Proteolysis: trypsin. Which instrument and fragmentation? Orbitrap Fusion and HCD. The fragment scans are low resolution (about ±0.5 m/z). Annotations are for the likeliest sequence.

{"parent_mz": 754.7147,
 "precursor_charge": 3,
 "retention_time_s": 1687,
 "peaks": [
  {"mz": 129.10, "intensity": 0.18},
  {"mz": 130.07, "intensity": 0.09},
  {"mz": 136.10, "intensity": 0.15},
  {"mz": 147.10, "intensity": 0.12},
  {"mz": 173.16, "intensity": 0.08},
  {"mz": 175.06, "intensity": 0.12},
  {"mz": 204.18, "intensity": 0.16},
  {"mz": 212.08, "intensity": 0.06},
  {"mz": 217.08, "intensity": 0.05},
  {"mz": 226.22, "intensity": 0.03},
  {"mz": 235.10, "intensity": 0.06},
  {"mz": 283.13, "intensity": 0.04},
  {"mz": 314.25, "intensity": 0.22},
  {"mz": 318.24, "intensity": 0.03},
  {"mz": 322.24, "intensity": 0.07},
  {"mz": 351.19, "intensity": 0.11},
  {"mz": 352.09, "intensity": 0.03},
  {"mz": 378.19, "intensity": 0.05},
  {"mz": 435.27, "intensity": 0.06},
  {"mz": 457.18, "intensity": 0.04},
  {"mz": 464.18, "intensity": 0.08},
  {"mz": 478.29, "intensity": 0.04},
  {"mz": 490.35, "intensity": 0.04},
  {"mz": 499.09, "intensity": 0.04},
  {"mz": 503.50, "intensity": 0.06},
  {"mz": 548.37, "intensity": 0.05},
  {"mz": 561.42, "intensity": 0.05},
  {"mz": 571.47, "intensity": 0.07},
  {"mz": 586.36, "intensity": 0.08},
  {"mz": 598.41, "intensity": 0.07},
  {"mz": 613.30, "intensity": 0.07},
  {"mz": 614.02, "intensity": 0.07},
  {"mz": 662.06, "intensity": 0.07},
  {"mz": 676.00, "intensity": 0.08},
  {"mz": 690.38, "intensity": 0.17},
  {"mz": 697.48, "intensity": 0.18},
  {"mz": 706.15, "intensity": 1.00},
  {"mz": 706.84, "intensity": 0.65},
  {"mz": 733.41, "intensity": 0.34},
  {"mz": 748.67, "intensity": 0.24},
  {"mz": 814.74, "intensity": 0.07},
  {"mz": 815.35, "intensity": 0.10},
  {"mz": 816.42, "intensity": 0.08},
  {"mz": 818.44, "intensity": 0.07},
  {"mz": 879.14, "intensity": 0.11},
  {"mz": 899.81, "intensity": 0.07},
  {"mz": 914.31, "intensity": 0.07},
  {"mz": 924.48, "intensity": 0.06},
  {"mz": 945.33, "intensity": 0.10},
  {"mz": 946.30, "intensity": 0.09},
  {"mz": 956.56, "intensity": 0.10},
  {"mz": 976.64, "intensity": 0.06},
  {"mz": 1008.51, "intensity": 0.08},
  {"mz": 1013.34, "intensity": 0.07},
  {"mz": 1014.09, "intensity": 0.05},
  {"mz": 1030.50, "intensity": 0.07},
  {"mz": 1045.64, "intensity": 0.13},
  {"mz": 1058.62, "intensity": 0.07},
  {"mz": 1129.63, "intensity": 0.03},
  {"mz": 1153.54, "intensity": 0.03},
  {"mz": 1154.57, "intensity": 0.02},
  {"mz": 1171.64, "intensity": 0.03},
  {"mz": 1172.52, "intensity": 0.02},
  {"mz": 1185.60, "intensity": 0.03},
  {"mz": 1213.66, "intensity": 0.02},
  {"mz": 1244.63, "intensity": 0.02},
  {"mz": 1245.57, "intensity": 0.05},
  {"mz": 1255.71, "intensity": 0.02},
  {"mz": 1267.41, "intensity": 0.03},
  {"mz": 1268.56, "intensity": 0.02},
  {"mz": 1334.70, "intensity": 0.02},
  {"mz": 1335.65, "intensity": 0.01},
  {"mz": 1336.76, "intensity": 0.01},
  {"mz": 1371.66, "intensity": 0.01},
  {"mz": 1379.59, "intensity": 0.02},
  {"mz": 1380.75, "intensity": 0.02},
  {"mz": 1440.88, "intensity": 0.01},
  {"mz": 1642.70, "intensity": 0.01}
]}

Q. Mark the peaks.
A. 147.10 is y1, 204.18 is y2, 351.19 is y3, 464.18 is y4, 818.44 is y7, 571.47 is y9++, 1371.66 is y11, 815.35 is y13++, 879.14 is y14++, 1045.64 is y17++, 697.48 is y17+++, 173.16 is b2, 956.56 is b16++, 1058.62 is b18++, 706.15 is b18+++, 129.10 is y1-H2O, 212.08 is b3-H2O, 1008.51 is y16-NH3++ or y16-H2O++, 748.67 is precursor-H2O+++, 352.09 is y3 13C

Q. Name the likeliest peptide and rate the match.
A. ATGEM[Oxidation]KEQTEWHRVVLFGK
Conf.: 0.99